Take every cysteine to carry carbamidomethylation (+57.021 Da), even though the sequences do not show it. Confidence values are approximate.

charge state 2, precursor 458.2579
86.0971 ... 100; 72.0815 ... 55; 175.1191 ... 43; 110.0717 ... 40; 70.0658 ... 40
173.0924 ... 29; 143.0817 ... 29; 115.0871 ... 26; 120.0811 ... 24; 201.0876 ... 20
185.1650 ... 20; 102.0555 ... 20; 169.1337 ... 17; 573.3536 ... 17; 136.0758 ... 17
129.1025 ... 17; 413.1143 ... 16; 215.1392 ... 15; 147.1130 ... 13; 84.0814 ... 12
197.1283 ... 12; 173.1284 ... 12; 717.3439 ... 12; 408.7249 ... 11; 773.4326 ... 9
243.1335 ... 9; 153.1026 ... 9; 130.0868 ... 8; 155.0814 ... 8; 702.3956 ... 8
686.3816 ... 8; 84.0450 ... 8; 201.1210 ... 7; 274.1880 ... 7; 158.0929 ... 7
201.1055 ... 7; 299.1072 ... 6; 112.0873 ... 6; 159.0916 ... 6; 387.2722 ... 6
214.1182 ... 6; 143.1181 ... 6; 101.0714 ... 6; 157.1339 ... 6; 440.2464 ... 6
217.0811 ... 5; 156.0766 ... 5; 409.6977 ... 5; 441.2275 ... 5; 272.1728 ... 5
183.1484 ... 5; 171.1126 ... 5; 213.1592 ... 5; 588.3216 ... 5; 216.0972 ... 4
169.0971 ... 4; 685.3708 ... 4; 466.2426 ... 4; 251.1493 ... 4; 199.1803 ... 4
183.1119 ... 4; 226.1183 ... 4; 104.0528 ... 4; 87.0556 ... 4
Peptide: AAAEWIVR
ID confidence: 0.99
Formula: C42H66N12O11 | Theoretical neutral mass: 914.4974 Da | Matched intensity: 42% | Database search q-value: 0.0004 | Protein match: ATP synthase subunit s, mitochondrial (C05C8.1, O16314) | Protein's organism: Caenorhabditis elegans | Neutral mass: 914.501 Da | Order not fixed by the main ion series: none
Marked peaks: 72.0815 is immonium V; 84.0450 is immonium E-H2O; 86.0971 is immonium L/I; 102.0555 is immonium E; 112.0873 is immonium R-NH3; 115.0871 is a2+; 143.0817 is b2+; 158.0929 is y1-NH3+; 159.0916 is immonium W; 175.1191 is y1+; 214.1182 is b3+; 274.1880 is y2+; 387.2722 is y3+; 573.3536 is y4+; 685.3708 is y5-NH3+; 702.3956 is y5+; 773.4326 is y6+

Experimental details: The study covers Caenorhabditis elegans and Homo sapiens. The proteins were cleaved with trypsin. Tandem mass spectra were obtained on Q Exactive HF by means of HCD fragmentation.